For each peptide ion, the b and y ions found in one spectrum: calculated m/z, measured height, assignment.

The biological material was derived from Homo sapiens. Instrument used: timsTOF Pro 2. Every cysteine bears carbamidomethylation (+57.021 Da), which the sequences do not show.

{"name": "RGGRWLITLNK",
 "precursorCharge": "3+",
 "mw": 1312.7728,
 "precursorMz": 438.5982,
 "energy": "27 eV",
 "mass": [261.156,271.151,307.169,363.712,374.240,420.254,427.252,470.777,475.287,527.319,579.343,584.341,588.372,701.456,726.416,839.500,1043.636,1053.632],
 "intensity": [170,198,304,318,373,382,161,999,127,659,246,569,143,159,193,182,124,168],
 "ion": ["y(2)","b(3)","b(5)²⁺","b(6)²⁺","y(3)","b(7)²⁺","b(4)","b(8)²⁺","y(4)","b(9)²⁺","y(10)²⁺","b(10)²⁺","y(5)","y(6)","b(6)","b(7)","y(8)","b(9)"]}

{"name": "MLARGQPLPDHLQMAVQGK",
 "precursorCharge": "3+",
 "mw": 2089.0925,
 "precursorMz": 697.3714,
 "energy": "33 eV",
 "mass": [332.193,377.705,431.261,482.773,506.274,608.816,612.314,633.339,657.350,665.358,729.388,761.397,781.411,794.908,830.427,867.487,874.482,879.961,887.973,923.491,943.990,972.501,1079.567,1126.567,1223.620,1329.710],
 "intensity": [449,336,324,490,457,453,586,40,441,999,291,490,412,372,259,230,230,364,453,36,493,295,287,162,44,324],
 "ion": ["y(3)","b(7)²⁺","y(4)","b(9)²⁺","y(9)²⁺","b(11)²⁺","y(11)²⁺","y(6)","b(6)","b(12)²⁺","b(13)²⁺","y(7)","y(14)²⁺","b(14)²⁺","b(15)²⁺","b(8)","y(8)","b(16)²⁺","y(16)²⁺","y(17)²⁺","b(17)²⁺","b(18)²⁺","b(10)","y(10)","y(11)","b(12)"]}

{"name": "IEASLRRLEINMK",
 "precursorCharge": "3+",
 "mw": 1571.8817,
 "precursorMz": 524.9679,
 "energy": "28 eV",
 "mass": [278.153,591.354,630.366,648.375,665.885,713.895,730.406,903.508],
 "intensity": [413,439,420,542,999,385,72,363],
 "ion": ["y(2)","b(10)²⁺","y(10)²⁺","b(11)²⁺","y(11)²⁺","b(12)²⁺","y(12)²⁺","y(7)"]}

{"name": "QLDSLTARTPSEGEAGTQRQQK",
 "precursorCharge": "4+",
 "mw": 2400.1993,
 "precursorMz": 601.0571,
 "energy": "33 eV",
 "mass": [423.233,444.209,458.752,523.273,542.293,551.784,616.305,659.821,687.390,708.347,743.363,758.871,778.881,788.437,807.392,845.459,872.440,885.479,916.496,922.964,986.527,999.996,1045.538,1102.560,1231.603],
 "intensity": [248,767,232,370,999,646,651,441,651,739,436,756,684,265,281,315,326,574,309,409,563,359,331,414,563],
 "ion": ["y(7)²⁺","b(4)","y(8)²⁺","y(9)²⁺","b(10)²⁺","y(10)²⁺","y(11)²⁺","y(12)²⁺","y(5)","y(13)²⁺","b(14)²⁺","y(14)²⁺","b(15)²⁺","y(6)","b(16)²⁺","y(7)","y(16)²⁺","b(8)","y(8)","y(17)²⁺","b(9)","b(19)²⁺","y(9)","y(10)","y(11)"]}

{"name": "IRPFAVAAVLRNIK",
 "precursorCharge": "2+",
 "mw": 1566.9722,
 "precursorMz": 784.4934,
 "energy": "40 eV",
 "mass": [260.197,270.192,514.314,643.425,742.493,755.456,813.531,826.493,884.568,925.562,983.636,1054.673,1201.742,1298.794],
 "intensity": [223,584,577,630,999,538,960,353,577,446,215,538,684,492],
 "ion": ["y(2)","b(2)","b(4)","y(5)","y(6)","b(7)","y(7)","b(8)","y(8)","b(9)","y(9)","y(10)","y(11)","y(12)"]}

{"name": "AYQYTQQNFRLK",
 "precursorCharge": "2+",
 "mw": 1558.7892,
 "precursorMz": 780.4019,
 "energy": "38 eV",
 "mass": [235.108,363.166,416.298,526.230,627.277,805.468,933.526,1034.574,1197.637,1325.696],
 "intensity": [999,888,895,437,486,340,624,680,83,166],
 "ion": ["b(2)","b(3)","y(3)","b(4)","b(5)","y(6)","y(7)","y(8)","y(9)","y(10)"]}